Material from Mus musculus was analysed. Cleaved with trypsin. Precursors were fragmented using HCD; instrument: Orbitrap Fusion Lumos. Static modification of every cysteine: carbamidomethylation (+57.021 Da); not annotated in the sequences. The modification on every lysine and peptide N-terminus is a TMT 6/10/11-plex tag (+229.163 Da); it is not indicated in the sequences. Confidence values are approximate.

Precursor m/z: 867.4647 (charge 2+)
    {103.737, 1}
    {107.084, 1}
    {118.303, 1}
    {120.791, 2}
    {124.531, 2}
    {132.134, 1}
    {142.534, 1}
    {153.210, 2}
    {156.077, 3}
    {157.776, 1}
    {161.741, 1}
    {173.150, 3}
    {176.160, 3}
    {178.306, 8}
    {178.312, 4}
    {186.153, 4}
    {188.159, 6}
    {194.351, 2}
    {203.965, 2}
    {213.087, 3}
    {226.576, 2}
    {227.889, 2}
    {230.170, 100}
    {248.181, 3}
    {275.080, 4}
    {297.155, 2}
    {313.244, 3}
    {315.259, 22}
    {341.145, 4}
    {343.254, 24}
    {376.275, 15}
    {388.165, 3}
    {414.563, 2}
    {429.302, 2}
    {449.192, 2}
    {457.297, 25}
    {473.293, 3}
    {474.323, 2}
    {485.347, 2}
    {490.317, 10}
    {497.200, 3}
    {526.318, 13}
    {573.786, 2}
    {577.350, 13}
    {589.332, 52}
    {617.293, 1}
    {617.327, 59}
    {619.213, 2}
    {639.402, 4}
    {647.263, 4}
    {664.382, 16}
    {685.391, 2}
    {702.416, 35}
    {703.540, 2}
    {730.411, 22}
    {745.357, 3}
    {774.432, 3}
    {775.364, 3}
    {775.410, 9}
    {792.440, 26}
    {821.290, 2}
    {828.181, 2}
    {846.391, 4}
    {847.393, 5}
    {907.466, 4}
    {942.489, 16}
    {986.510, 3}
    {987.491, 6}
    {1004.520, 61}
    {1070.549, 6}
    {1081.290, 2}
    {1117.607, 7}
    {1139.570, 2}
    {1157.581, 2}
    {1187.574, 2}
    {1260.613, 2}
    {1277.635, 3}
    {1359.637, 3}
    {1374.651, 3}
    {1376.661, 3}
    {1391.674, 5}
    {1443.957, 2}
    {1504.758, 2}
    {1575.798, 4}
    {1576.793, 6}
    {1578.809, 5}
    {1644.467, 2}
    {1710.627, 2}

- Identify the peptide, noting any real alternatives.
  INCIPDQSSNK
Confidence: very strong

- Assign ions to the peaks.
  230.170 (whole tag), 1004.520 (y7), 617.327 (b3), 589.332 (a3), 702.416 (a4), 792.440 (y5), 457.297 (b2), 343.254 (b1), 730.411 (b4), 315.259 (a1), 664.382 (y4), 942.489 (b6), 376.275 (y1), 577.350 (y3), 490.317 (y2), 775.410 (y5-NH3), 1117.607 (y8), 987.491 (y7-NH3), 1070.549 (b7), 1391.674 (y10), 341.145 (int(PDQ)), 275.080 (int(NC)), 907.466 (y6), 213.087 (int(PD)), 388.165 (int(NCI)), 473.293 (y2-NH3), 774.432 (y5-H2O), 1277.635 (y9), 1374.651 (y10-NH3), 986.510 (y7-H2O), 429.302 (a2), 1260.613 (y9-NH3), 1157.581 (b8), 1139.570 (b8-H2O)

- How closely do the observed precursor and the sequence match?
  The calculated value is m/z 867.4665, and the resulting error is -2.0 ppm.